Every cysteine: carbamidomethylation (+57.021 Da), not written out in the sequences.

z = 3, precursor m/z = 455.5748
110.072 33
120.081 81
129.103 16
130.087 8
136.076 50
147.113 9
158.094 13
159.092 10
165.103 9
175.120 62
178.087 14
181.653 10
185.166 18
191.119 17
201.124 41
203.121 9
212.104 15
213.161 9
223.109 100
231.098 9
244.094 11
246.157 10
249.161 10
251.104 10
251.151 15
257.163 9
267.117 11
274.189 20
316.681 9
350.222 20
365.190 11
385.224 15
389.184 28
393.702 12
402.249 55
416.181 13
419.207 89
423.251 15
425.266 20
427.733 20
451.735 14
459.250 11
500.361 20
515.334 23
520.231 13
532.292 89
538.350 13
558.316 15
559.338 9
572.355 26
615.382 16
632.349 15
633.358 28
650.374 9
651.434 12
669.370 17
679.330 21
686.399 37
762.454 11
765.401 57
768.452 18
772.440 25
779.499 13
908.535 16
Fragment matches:
- y1 +R, 175.12
- y2 +V, 274.19
- y3 +Q, 402.25
- y4 +I, 515.33
- y5 +G, 572.36
- y6 +N, 686.40
- b3 +RFD, 419.21
- b4 +L, 532.29
- b5 +M(ox), 679.33
- y1-NH3, 158.09
- y2-NH3, 257.16
- y3-NH3, 385.22
- y6-NH3, 669.37
- imm. F, 120.08
Leading candidate: RFDLM(ox)NGIQVR, secure
Modifications: oxidation on M5
Error: -0.4 ppm
Explained intensity: 38%
Bonds covered: 8 of 10
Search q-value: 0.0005
From protein: Possible iron-regulated short-chain dehydrogenase/reductase (Rv3224, O05842)
Residues: 112-122
Residues the ladder does not order: R1-D3

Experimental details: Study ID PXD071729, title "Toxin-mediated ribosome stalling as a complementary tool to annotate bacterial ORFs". Taxon: Mycobacterium tuberculosis H37Rv. Enzyme: trypsin. Source instrument: Orbitrap Eclipse.